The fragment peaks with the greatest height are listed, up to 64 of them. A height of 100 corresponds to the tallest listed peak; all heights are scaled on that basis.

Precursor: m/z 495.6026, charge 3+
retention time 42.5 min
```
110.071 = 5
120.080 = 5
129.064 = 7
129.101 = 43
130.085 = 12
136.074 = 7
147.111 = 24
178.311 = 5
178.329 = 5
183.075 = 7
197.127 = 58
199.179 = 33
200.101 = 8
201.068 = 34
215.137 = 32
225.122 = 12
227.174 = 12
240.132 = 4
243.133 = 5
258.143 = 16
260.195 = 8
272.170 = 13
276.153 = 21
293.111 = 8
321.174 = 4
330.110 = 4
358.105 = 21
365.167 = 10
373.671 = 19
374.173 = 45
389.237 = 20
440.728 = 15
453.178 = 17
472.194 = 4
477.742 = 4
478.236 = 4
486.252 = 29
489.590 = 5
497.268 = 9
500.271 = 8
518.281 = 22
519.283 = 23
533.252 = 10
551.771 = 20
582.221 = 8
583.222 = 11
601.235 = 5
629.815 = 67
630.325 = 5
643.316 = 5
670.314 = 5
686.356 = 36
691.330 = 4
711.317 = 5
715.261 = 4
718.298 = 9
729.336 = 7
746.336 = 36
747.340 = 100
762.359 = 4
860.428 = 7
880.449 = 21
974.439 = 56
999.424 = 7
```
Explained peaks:
147.111: y1 +K
260.195: y2 +L
691.330: y6
762.359: y7 +A
974.439: y9 +PD
551.771: y10(2+) +K
629.815: y12(2+) +GV
686.356: y13(2+) +L
227.174: b2 +LL
129.101: y1-H2O
130.085: y1-NH3
199.179: a2
Proposed peptide: LLGVKPDASDNDLK
Est. probability: 0.99
PTMs: none
Formula: C64H109N17O23
Precursor mass error: -1.5 ppm
Share of listed intensity explained: 30%
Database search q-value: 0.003
Observed mass: 1483.786 Da
Likely also present: AQEYLPLHPDSSK, 3+, precursor 495.58. Ions: b2 200.101, y3 321.174, y5 533.252, y6 670.314, y8 880.449

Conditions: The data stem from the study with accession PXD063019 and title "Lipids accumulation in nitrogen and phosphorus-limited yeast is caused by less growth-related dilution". The study covers Yarrowia lipolytica and Rhodotorula toruloides. Sample details: strain: IFO0880; material: cells; method: label-free data-dependent acquisition, Orbitrap Fusion Lumos. Digested with trypsin. Fragmentation by HCD.